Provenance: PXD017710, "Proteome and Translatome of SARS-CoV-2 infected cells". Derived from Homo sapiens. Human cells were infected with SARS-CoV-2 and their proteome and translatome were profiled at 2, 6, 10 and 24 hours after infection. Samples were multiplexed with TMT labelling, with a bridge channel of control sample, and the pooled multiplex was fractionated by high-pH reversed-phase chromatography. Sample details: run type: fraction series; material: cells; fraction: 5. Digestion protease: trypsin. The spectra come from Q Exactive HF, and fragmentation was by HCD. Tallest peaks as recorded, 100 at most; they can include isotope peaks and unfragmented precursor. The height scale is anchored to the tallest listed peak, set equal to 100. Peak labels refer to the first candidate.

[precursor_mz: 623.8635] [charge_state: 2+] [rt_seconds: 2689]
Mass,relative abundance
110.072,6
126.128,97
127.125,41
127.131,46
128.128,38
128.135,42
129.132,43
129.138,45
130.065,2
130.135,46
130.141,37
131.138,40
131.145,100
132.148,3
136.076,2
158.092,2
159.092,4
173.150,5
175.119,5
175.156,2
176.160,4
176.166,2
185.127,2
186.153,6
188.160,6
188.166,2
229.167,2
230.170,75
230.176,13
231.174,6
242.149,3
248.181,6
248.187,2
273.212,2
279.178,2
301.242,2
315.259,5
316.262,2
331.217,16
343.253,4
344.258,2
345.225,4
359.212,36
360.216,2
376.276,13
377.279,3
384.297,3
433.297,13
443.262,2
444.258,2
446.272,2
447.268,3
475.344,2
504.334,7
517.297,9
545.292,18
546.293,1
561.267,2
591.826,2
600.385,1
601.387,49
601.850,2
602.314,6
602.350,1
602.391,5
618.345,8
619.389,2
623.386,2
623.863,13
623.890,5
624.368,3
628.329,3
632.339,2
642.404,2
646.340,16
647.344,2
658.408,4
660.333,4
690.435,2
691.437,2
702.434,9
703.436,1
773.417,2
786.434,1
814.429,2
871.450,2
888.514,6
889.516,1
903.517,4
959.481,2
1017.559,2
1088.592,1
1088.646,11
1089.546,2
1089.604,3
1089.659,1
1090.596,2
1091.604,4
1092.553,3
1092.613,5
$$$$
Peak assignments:
ion	m/z
y1	376.276
y2	433.297
y3	504.334
y4	601.387
y5	702.434
y6	888.514
b1	359.212
b2	545.292
b3	646.340
b5	814.429
b6	871.450
b3-H2O	628.329
a1	331.217
a2	517.297
a3	618.345
a5	786.434
precursor++	623.863
immonium W	159.092
intact tag	230.170
reporter ion	126.128
reporter ion	127.125
reporter ion	127.131
reporter ion	128.128
reporter ion	128.135
reporter ion	129.132
reporter ion	129.138
reporter ion	130.135
reporter ion	130.141
reporter ion	131.138
reporter ion	131.145
reporter ion isotope	132.148
intact tag isotope	231.174
b1 isotope	360.216
y1 isotope	377.279
b2 isotope	546.293
precursor++ isotope	624.368
b3 isotope	647.344
y5 isotope	703.436
y6 isotope	889.516
Candidate: [TMT6plex]-EWTPAGK[TMT6plex]
Assignment confidence: 0.99
Mods: a TMT 6/10/11-plex tag on the N-terminus and a TMT 6/10/11-plex tag on K7
Monoisotopic mass: 1245.7123 Da
Precursor error: +0.1 ppm
Bond coverage: 6 of 6
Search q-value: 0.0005
Source protein: AP-3 complex subunit beta-1 (AP3B1, O00203)
Species: Homo sapiens
Measured neutral mass: 1245.712 Da